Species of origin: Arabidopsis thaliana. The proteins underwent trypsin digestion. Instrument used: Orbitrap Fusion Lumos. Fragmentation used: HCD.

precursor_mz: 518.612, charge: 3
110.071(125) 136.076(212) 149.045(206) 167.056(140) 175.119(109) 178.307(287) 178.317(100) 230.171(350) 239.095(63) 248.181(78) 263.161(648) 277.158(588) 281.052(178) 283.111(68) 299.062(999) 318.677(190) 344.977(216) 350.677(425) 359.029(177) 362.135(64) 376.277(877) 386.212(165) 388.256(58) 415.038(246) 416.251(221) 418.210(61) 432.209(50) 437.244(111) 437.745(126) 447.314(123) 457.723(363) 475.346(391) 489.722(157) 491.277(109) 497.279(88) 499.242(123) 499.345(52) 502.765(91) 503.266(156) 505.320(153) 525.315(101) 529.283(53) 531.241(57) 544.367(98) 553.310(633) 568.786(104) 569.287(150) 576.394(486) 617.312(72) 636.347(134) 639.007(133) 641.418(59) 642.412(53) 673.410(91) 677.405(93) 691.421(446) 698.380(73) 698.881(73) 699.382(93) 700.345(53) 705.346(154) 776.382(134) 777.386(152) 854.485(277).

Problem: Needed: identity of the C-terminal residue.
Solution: Lysine, i.e. K.

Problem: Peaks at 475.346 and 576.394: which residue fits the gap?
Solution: The interval measures 101.048 and matches threonine (T), residue mass 101.048.

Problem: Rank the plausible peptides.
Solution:
#1 [+229.1629]-WHM[+15.9949]YDTVK[+229.1629] - 0.99

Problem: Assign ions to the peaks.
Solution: 376.277 (y(1)) | 553.310 (b(2)) | 277.158 (b(2)^2) | 576.394 (y(3)) | 691.421 (y(4)) | 350.677 (b(3)^2) | 475.346 (y(2)) | 230.171 (tag ion) | 854.485 (y(5)) | 416.251 (b(1)) | 136.076 (imm. Y) | 489.722 (b(5)^2) | 636.347 (b(3)-CH4SO) | 110.071 (imm. H) | 525.315 (a(2)) | 673.410 (y(4)-H2O) | 497.279 (p-CH4SO^3) | 388.256 (a(1)) | 531.241 (b(6)-H2O^2) | 700.345 (b(3)) | 432.209 (b(4)^2)

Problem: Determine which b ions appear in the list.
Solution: b1, b2, b3, b4 and b5.